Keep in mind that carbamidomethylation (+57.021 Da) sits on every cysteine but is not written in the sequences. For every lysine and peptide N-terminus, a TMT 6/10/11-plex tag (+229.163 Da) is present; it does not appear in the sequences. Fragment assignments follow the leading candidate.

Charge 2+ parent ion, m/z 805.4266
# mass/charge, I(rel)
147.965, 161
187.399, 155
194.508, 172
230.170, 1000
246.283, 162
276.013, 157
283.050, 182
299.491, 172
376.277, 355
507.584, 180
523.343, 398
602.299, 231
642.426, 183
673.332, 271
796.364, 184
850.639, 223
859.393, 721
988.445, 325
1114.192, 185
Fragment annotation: 376.277 -> y1 +K; 523.343 -> y2 +F; 602.299 -> b3 +NEE; 673.332 -> b4 +A; 859.393 -> b6 +AD; 988.445 -> b7 +E; 230.170 -> whole tag
Likeliest peptide: NEEAADEVFK
Confidence: 0.99
Chemical formula: C65[13C]8H114N14[15N]2O24
Precursor error: -0.9 ppm
Bonds covered: 6 of 9
Protein: Tyrosine-protein kinase ABL1 (ABL1, P00519)
Order not shown by the fragments: N1-E3, A5-D6

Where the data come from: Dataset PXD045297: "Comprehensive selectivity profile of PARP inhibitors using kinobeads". Taxonomy: Homo sapiens. Lysate mix (HEK293, K-562, placenta, HepG2) incubated with kinobeads and inhibitor dose series (30 uM start, 5-fold dilution); TMT labelled, no offline fractionation, Orbitrap LC-MS/MS. Experimental condition: material: lysate mix of HEK293, K-562, HepG2 cells and placenta; method: kinobeads pull-down, TMT labelled. enzyme=trypsin.